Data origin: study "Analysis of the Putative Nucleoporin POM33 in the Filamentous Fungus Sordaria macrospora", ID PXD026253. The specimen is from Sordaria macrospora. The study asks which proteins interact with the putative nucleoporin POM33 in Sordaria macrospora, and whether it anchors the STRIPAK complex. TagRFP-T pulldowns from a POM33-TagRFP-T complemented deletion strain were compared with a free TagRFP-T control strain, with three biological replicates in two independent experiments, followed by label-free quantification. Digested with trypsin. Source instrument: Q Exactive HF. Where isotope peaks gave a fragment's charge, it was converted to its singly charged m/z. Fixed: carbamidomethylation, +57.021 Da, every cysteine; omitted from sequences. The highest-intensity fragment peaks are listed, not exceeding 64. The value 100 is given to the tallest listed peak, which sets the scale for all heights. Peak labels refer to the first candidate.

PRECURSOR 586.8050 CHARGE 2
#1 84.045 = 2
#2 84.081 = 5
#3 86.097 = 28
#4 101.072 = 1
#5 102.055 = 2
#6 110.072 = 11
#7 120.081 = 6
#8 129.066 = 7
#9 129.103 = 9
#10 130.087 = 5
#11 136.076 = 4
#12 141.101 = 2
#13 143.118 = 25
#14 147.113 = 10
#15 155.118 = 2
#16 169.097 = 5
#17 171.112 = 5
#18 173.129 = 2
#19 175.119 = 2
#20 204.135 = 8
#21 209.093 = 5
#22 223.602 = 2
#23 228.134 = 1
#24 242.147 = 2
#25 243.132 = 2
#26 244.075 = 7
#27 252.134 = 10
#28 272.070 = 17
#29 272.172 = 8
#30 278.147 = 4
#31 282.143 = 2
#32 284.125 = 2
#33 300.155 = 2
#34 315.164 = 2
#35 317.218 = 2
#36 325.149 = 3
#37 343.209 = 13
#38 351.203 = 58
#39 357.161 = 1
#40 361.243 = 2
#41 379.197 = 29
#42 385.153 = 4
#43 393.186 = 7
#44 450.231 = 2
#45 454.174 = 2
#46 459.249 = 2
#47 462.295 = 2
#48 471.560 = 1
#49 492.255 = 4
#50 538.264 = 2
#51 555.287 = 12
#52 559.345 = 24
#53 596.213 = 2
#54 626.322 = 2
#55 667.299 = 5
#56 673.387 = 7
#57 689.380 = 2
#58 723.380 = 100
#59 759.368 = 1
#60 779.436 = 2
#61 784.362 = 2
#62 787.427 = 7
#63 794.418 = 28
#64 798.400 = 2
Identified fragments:
ion	m/z
a1	84.045
imm Q	101.072
PA-CO internal	141.101
AV-CO internal	143.118
PA internal	169.097
AV internal	171.112
y1	175.119
b2	209.093
a3	252.134
y2	272.172
APD internal	284.125
y3	343.209
a4	351.203
b4	379.197
b5	450.231
y5-NH3	538.264
y5	555.287
y6	626.322
y7	723.380
y8	794.418
ID: (pyro)-QPAVAPAPDAPR (near certain, 99%)
Mods: cyclisation to pyroglutamate on the N-terminus | Formula: C52H81N15O16 | Theoretical neutral mass: 1171.5986 Da | Error: -2.7 ppm | Matched intensity: 59% | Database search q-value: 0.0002 | Protein: DUF895 domain membrane protein (SMACR_09175, A0A8S8ZHD4) | Protein positions: 6-17 | Species: Sordaria macrospora | Neutral mass: 1171.595 Da